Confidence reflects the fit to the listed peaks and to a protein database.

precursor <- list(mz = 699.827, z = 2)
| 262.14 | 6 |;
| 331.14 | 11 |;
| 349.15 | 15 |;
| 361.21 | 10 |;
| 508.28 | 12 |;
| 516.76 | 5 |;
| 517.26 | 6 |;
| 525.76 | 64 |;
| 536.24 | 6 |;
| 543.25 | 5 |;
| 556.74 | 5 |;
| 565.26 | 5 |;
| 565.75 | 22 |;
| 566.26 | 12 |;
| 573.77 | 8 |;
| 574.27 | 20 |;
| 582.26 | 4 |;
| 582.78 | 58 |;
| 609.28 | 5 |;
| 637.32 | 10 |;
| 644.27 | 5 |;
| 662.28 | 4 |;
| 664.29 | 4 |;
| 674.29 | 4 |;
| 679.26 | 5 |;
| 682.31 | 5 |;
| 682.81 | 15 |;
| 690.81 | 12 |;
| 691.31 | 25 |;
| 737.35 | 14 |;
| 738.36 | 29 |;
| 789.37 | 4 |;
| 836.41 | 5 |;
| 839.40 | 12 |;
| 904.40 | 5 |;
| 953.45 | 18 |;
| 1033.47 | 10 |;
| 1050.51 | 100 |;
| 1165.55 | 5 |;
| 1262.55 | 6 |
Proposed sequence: FSNPNTTEFVDK
Confidence: 99%
Elemental formula: C62H91N15O22
Theoretical neutral mass: 1397.6463 Da
Matched intensity: 75%
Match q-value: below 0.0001
From protein: O-succinylhomoserine sulfhydrylase (metZ, A0ABY0L8B9)
Neutral mass: 1397.639 Da
Matched peaks:
1050.51 → y9
525.76 → y9++
582.78 → y10++
738.36 → y6
691.31 → precursor-NH3++
574.27 → y10-NH3++
953.45 → y8
349.15 → b3
690.81 → precursor-H2O++
508.28 → y4
839.40 → y7
331.14 → b3-H2O
361.21 → y3
1033.47 → y9-NH3
637.32 → y5
573.77 → y10-H2O++
262.14 → y2
516.76 → y9-H2O++
644.27 → b6-NH3

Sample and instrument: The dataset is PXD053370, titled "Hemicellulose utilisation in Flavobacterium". The sample derives from Flavobacterium sp. F52. Peptides were generated by digestion with trypsin. Acquisition instrument: Orbitrap Fusion.